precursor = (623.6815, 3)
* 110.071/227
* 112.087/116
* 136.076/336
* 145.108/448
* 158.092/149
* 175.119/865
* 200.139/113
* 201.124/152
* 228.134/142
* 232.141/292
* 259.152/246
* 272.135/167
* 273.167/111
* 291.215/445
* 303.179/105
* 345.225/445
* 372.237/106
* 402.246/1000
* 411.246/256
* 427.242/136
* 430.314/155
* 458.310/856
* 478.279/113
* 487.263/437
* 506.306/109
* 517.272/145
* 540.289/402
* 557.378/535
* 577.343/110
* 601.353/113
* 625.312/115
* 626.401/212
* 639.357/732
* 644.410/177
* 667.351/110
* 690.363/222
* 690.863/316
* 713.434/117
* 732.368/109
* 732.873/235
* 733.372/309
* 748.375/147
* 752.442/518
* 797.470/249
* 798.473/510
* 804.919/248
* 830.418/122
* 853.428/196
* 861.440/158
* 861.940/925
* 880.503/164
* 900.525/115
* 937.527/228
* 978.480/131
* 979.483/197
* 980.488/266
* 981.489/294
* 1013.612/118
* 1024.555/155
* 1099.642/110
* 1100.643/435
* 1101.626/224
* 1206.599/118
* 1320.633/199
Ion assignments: y1+ 175.119; y3+ 411.246; y4+ 540.289; y5+ 639.357; y6+ 752.442; y7+ 880.503; y8+ 937.527; y9+ 1024.555; b1+ 232.141; b2+ 345.225; b3+ 458.310; b4+ 557.378; b5+ 644.410; y1-NH3+ 158.092; b5-H2O+ 626.401; b6-H2O+ 713.434; a3+ 430.314; imm H 110.071; imm R-NH3 112.087; whole tag 145.108
Peptide: [iTRAQ4plex]-SILVSSNSGQIVEHVR (very strong)
Theoretical neutral mass: 1868.0238 Da
Intensity explained: 41%
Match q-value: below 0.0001
From protein: Cation channel sperm-associated auxiliary subunit delta (Catsperd, E9Q9F6)
Residues: 259-274
Species: Mus musculus

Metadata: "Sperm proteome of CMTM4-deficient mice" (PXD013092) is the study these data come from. Species: Mus musculus. The sample: material: sperm; itraq mix: Cmtm4 knockout and wild type. Proteolysis: trypsin. Instrument used: Q Exactive.